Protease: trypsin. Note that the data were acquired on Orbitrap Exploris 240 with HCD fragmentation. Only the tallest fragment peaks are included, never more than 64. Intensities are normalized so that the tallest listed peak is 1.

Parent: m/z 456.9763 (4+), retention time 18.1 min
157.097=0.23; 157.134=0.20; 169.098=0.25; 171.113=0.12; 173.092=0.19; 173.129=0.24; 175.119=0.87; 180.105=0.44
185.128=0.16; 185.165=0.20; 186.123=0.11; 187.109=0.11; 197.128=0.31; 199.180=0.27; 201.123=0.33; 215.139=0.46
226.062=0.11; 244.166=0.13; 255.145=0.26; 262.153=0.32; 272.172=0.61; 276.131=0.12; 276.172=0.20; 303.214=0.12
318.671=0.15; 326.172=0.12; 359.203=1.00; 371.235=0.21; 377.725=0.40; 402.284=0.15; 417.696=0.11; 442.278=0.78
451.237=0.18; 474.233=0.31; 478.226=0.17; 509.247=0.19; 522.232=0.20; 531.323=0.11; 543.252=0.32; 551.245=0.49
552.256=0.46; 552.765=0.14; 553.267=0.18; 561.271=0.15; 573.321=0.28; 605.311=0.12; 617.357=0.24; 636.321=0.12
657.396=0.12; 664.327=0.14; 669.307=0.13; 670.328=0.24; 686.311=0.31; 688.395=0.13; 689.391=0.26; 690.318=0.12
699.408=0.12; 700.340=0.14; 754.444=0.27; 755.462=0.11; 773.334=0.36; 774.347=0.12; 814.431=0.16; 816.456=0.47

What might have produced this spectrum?
LSNSAHHSLSSMMAVPR (confidence 99%)

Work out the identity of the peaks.
175.12 (y1), 442.28 (y4), 272.17 (y2), 552.26 (b11-H2O++), 201.12 (b2), 474.23 (b9++), 573.32 (y5), 255.15 (y2-NH3), 173.13 (a2), 371.24 (y3), 509.25 (b10-NH3++), 553.27 (b11-NH3++ isotope), 561.27 (b11++), 552.77 (b11-NH3++), 186.12 (y3++), 417.70 (b8++)